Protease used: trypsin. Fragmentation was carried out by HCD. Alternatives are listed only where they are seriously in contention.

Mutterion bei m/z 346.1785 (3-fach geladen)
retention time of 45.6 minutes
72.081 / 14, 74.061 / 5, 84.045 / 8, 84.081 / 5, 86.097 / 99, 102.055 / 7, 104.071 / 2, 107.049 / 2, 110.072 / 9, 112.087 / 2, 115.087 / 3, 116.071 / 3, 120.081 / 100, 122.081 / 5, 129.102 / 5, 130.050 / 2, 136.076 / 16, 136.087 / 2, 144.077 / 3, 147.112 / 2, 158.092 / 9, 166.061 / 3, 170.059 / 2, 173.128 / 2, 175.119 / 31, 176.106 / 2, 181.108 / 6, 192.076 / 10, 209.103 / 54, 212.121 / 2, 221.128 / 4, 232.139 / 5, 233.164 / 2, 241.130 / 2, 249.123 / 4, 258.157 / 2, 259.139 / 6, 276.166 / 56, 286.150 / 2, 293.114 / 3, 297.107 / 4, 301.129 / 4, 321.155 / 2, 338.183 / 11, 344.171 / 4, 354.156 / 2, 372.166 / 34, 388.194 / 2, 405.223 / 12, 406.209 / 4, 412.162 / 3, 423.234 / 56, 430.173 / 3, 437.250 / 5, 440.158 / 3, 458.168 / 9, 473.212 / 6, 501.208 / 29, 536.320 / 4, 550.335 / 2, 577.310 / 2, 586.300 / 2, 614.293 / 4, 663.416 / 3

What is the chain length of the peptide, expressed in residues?
It has 8 residues.

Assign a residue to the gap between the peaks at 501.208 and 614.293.
The step is 113.085; leucine or isoleucine (L/I) has residue mass 113.084 and matches it.

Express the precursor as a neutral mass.
1035.514 Da; that is (m/z − 1.00728) times 3.

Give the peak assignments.
y1 +R (175.119), y2 +T (276.166), y3 +F (423.234), y3^2+ (212.121), y4 +L (536.320), b2 +AH (209.103), b3 +Y (372.166), b4 +E (501.208), b5 +L (614.293), y1-NH3 (158.092), y2-H2O (258.157), y2-NH3 (259.139), y3-H2O (405.223), y3-NH3 (406.209), b3-H2O (354.156), a2 (181.108), a3 (344.171), a4 (473.212), a5 (586.300), int FT-CO (221.128), int FT (249.123), int YE (293.114), int HY (301.129), int HYE-H2O (412.162), int HYE (430.173), imm(T) (74.061), imm(E-H2O) (84.045), imm(L/I) (86.097), imm(E) (102.055), imm(H) (110.072), imm(R-NH3) (112.087), imm(F) (120.081), imm(Y) (136.076)

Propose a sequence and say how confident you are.
1. AHYELFTR (confidence 99%)

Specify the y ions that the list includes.
y1, y2, y3 and y4.

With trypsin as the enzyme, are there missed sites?
No.

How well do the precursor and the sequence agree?
theoretical_mz=346.1785; error=-0.1 ppm.

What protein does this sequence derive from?
Sulfate adenylyltransferase (PANT1444_LOCUS11596, A0A7S0HQS1, Phaeocystis antarctica), residues 223 to 230.